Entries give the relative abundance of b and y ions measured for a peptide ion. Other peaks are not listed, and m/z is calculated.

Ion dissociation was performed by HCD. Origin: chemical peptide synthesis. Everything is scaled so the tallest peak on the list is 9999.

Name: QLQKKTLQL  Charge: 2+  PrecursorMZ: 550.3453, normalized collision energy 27
242.150  9999 <b2>
484.798  5834 <b8++>
730.482  5834 <y6>
840.530  5000 <b7>
260.160  4167 <y2>
602.387  3332 <y5>
486.316  2500 <y8++>
727.446  2500 <b6>
420.769  1666 <b7++>
429.774  1666 <y7++>
370.208  833 <b3>
373.245  833 <y3>

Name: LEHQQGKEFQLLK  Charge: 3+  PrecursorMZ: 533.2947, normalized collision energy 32
678.375  9999 <y11++>
147.113  4699 <y1>
777.451  3000 <y6>
742.896  2900 <y12++>
669.844  2400 <b11++>
260.197  2300 <y2>
243.134  2199 <b2>
613.302  2099 <b10++>
648.408  1999 <y5>
380.193  1700 <b3>
549.272  1300 <b9++>
373.281  1200 <y3>
609.846  1200 <y10++>
636.310  1100 <b5>
693.331  1100 <b6>
962.567  1000 <y8>
508.251  900 <b4>
475.738  700 <b8++>
1090.625  700 <y9>
501.340  600 <y4>
411.217  500 <b7++>
481.787  500 <y8++>
821.426  500 <b7>
1218.684  500 <y10>
905.545  400 <y7>
545.816  300 <y9++>
726.386  300 <b12++>
1097.537  300 <b9>
1225.596  300 <b10>
950.469  200 <b8>

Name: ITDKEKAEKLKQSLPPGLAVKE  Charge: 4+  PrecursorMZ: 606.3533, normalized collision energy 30
405.740  9999 <y8++>
806.967  3999 <b14++>
538.314  3701 <b14+++>
713.419  3601 <y7>
810.472  3401 <y8>
570.665  3000 <b15+++>
215.139  1500 <b2>
750.425  1400 <b13++>
276.155  900 <y2>
616.366  900 <y6>
148.060  700 <y1>
357.213  700 <y7++>
446.261  500 <y4>
500.619  500 <b13+++>
683.397  500 <b19+++>
603.016  400 <b16+++>
770.441  400 <y21+++>
375.224  300 <y3>
559.345  300 <y5>
642.880  300 <b11++>
659.717  300 <b18+++>
736.758  300 <y20+++>
522.290  200 <b9++>
587.304  200 <b5>
622.023  200 <b17+++>
698.416  200 <y19+++>
706.909  200 <b12++>
716.419  200 <b20+++>
932.531  200 <b17++>
1024.591  200 <b19++>
458.261  100 <b4>
578.832  100 <b10++>
855.493  100 <b15++>
915.478  100 <b8>

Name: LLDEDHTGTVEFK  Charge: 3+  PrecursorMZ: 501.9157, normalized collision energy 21
639.286  9999 <y11++>
695.828  3000 <y12++>
227.175  1600 <b2>
294.181  400 <y2>
581.772  300 <y10++>
517.251  200 <y9++>
680.361  100 <y6>

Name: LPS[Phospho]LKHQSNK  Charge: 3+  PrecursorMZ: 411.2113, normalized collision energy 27
476.246  9999 <y4>
559.771  1400 <y9++>
613.305  1100 <y5>
307.156  600 <y5++>
147.113  400 <y1>
211.144  400 <b2>
348.188  400 <y3>
371.204  300 <y6++>
427.746  300 <y7++>
261.156  100 <y2>
741.400  100 <y6>
854.484  100 <y7>

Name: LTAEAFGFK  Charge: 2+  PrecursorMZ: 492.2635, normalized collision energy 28
769.388  9999 <y7>
870.436  5497 <y8>
215.139  2199 <b2>
698.351  2199 <y6>
569.308  1700 <y5>
498.271  900 <y4>
351.203  800 <y3>
294.181  300 <y2>
435.721  300 <y8++>
147.113  200 <y1>

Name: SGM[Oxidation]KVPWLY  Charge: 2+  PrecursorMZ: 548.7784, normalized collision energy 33
182.081  9999 <y1>
802.392  7597 <b7>
519.260  6000 <b5>
295.165  2500 <y2>
915.476  1899 <b8>
420.191  1800 <b4>
616.312  1400 <b6>
292.096  1100 <b3>
401.699  800 <b7++>
578.297  800 <y4>
458.241  700 <b8++>
308.660  500 <b6++>

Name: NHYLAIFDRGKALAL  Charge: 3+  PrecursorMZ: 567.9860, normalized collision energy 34
252.109  9999 <b2>
203.139  3300 <y2>
415.172  3300 <b3>
132.102  3000 <y1>
599.294  1700 <b5>
725.924  1300 <y13++>
990.573  1200 <y9>
528.257  1100 <b4>
644.393  1000 <y12++>
587.851  900 <y11++>
693.867  900 <b12++>
1174.694  900 <y11>
712.378  700 <b6>
658.349  600 <b11++>
1103.657  500 <y10>
364.742  300 <y7++>
495.790  300 <y9++>
750.410  300 <b13++>
843.505  300 <y8>
552.332  200 <y10++>
316.223  100 <y3>
594.301  100 <b10++>
785.928  100 <b14++>

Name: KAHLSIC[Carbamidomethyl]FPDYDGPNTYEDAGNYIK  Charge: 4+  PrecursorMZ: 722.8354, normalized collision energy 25
909.431  9999 <y8>
479.252  4899 <b8++>
780.389  4899 <y7>
908.920  3899 <b16++>
594.325  2600 <y5>
405.718  2199 <b7++>
858.396  2199 <b15++>
606.282  1999 <b16+++>
665.362  1999 <y6>
752.848  1999 <b13++>
957.497  1800 <b8>
1072.495  1600 <y9>
810.429  1200 <b7>
724.337  1000 <b12++>
147.113  900 <y1>
536.751  800 <y9++>
585.292  700 <b10++>
966.418  700 <y17++>
650.398  600 <b6>
990.451  600 <b17++>
260.197  500 <y2>
666.824  500 <b11++>
423.260  400 <y3>
450.282  400 <b4>
527.779  400 <b9++>
537.303  400 <y4>
692.823  400 <y12++>
1112.486  300 <b19++>
1173.542  300 <y10>
325.703  200 <b6++>
337.198  200 <b3>
455.219  200 <y8++>
587.275  200 <y10++>
721.333  200 <y13++>
801.375  200 <b14++>
1169.577  200 <b10>
1315.069  200 <b23++>
200.139  100 <b2>
333.184  100 <y6++>
572.600  100 <b15+++>
1054.973  100 <b18++>
1233.537  100 <b22++>
1447.667  100 <b12>
1504.689  100 <b13>

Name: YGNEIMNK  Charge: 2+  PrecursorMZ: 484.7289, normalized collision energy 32
805.387  9999 <y7>
392.196  7001 <y3>
261.156  6298 <y2>
147.113  4899 <y1>
221.092  4499 <b2>
505.280  4199 <y4>
748.366  3200 <y6>
335.135  1700 <b3>
634.323  1700 <y5>
464.178  1100 <b4>

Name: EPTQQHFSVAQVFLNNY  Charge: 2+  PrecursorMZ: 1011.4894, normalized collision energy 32
627.299  9999 <b11++>
676.833  6298 <b12++>
1352.659  4699 <b12>
296.124  4499 <y2>
1253.591  4099 <b11>
410.167  3999 <y3>
1125.532  3798 <b10>
1054.495  2600 <b9>
868.395  2500 <b7>
563.270  2400 <b10++>
670.320  2400 <y5>
1499.728  2400 <b13>
750.367  1899 <b13++>
523.251  1600 <y4>
721.326  1500 <b6>
955.427  1400 <b8>
769.388  1100 <y6>
182.081  1000 <y1>
1612.812  900 <b14>
584.267  500 <b5>
897.446  500 <y7>
456.209  400 <b4>
527.751  400 <b9++>
898.442  400 <y15++>
806.910  300 <b14++>
227.103  200 <b2>
968.484  200 <y8>
1726.855  200 <b15>

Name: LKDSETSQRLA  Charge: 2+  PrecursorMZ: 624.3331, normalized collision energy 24
1006.480  9999 <y9>
579.809  4799 <b10++>
242.186  4299 <b2>
567.791  4199 <y10++>
675.378  2600 <y6>
891.453  2400 <y8>
357.213  1800 <b3>
523.267  1400 <b9++>
573.288  1400 <b5>
574.331  1200 <y5>
804.421  800 <y7>
359.240  700 <y3>
674.336  600 <b6>
487.299  500 <y4>
444.245  400 <b4>
889.426  400 <b8>
761.368  300 <b7>

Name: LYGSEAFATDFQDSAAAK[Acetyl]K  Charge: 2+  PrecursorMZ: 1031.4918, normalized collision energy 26
1294.627  9999 <y12>
1223.590  8398 <y11>
1441.696  6201 <y13>
1122.543  5000 <y10>
1512.733  3899 <y14>
317.218  3300 <y2>
1007.516  3200 <y9>
388.255  2900 <y3>
732.389  2900 <y7>
860.447  2700 <y8>
147.113  1400 <y1>
459.293  1300 <y4>
768.356  1300 <b7>
617.362  1200 <y6>
621.288  1100 <b6>
550.251  1000 <b5>
277.155  900 <b2>
974.950  900 <y18++>